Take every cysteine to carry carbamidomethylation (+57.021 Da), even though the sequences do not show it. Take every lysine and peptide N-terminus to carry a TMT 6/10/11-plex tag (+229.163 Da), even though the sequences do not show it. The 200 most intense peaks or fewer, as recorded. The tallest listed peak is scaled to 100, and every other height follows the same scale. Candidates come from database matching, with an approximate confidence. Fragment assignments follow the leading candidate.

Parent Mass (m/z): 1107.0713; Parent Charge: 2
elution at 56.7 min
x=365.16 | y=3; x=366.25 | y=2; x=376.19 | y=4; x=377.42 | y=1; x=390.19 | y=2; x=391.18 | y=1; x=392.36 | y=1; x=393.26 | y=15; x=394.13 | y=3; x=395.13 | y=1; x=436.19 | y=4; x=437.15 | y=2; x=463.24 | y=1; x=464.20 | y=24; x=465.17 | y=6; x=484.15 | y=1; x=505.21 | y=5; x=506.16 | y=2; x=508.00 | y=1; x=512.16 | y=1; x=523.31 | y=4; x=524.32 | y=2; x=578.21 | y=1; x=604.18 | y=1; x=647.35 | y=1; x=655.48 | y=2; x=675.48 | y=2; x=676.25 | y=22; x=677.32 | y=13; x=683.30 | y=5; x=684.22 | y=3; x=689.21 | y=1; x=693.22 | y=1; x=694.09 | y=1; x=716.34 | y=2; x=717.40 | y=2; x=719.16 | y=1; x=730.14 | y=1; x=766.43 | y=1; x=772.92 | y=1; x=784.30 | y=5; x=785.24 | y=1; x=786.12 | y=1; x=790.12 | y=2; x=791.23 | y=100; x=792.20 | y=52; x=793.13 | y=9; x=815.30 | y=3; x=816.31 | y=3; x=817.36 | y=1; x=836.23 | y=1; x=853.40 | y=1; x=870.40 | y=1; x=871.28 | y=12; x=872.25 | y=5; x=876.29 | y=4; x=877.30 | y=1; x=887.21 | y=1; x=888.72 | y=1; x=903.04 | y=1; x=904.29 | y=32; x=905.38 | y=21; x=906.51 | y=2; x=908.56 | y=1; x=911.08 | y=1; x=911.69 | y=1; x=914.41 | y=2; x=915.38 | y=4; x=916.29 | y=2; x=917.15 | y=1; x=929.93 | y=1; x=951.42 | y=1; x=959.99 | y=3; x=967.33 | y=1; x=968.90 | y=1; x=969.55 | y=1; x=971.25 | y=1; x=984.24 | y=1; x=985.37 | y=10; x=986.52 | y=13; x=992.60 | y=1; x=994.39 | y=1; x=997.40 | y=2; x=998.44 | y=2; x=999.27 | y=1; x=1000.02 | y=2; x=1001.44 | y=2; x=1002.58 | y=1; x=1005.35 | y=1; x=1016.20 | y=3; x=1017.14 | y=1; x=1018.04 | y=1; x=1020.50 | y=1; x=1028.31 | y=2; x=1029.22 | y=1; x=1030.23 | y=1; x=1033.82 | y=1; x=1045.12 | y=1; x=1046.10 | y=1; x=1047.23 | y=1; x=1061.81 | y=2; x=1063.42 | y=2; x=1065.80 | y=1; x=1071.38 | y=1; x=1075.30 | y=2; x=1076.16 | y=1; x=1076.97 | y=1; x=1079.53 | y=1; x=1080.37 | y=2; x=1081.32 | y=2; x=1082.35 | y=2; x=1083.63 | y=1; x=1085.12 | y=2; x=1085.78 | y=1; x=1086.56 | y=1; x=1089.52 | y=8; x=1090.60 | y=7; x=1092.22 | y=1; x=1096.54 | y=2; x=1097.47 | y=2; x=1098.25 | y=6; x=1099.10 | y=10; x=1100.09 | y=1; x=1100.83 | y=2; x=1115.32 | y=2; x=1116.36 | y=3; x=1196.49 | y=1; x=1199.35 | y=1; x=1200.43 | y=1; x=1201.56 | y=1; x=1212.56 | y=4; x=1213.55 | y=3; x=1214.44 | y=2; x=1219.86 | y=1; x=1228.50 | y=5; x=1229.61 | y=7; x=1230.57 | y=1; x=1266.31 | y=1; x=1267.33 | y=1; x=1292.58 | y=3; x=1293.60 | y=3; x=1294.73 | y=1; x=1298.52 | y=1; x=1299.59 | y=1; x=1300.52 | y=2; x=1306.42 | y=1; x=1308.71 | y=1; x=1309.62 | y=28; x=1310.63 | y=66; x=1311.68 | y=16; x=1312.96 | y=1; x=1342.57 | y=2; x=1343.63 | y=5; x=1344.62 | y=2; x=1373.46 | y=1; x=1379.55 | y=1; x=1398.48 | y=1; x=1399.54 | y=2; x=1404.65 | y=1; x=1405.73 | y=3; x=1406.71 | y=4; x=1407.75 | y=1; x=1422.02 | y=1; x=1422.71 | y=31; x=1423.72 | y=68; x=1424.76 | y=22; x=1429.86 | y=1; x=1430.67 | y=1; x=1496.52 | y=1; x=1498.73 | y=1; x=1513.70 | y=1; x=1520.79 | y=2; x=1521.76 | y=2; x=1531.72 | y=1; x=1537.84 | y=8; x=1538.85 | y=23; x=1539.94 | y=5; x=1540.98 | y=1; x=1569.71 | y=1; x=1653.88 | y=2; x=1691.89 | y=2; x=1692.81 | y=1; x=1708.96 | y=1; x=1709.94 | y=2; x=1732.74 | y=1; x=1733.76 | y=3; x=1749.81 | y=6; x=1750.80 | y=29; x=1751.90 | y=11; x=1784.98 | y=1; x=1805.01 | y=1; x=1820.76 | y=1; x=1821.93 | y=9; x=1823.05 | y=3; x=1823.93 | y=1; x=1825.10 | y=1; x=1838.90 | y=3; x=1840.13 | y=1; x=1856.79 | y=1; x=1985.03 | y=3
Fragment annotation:
791.23: b5
792.20: b5 isotope
904.29: b6
1422.71: y10
1309.62: y9
464.20: b2
676.25: b4
905.38: b6 isotope
393.26: b1
677.32: b4 isotope
871.28: y5
985.37: y6
1537.84: y11
465.17: b2 isotope
1749.81: y13
505.21: y2-H2O
872.25: y5 isotope
683.30: y3
784.30: y4
1228.50: b9
376.19: y1
436.19: a2
523.31: y2
1406.71: y10-NH3 isotope
1212.56: y8
876.29: a6
1405.73: y10-NH3
365.16: a1
1292.58: y9-NH3
1213.55: y8 isotope
394.13: b1 isotope
1342.57: b10
1080.37: y7-H2O
1115.32: b8
655.48: y9++
1081.32: y7-H2O isotope
524.32: y2 isotope
785.24: y4 isotope
Top hit: YAPDDIPNINSTCFK
ID confidence: very strong
Calculated mass: 2212.1240 Da
Mass error: +1.8 ppm
Share of listed intensity explained: 47%
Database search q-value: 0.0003
Species: Homo sapiens
Observed mass: 2212.128 Da
Order not fixed by the main ion series: P3-D4

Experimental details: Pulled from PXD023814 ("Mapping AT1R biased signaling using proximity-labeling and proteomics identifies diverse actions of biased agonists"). The sample analysed here came from Homo sapiens. Recorded for this sample: material: cells (streptavidin-enriched proximity-labeled proteins); genotype: doxycycline-inducible AT1R-APEX overexpression; extract: biotin-streptavidin enrichment; method: TMT multiplexed labeling, Orbitrap. Proteolysis was carried out with trypsin. MS2 fragmentation method: CID. The fragment scans are low resolution (about ±0.5 m/z).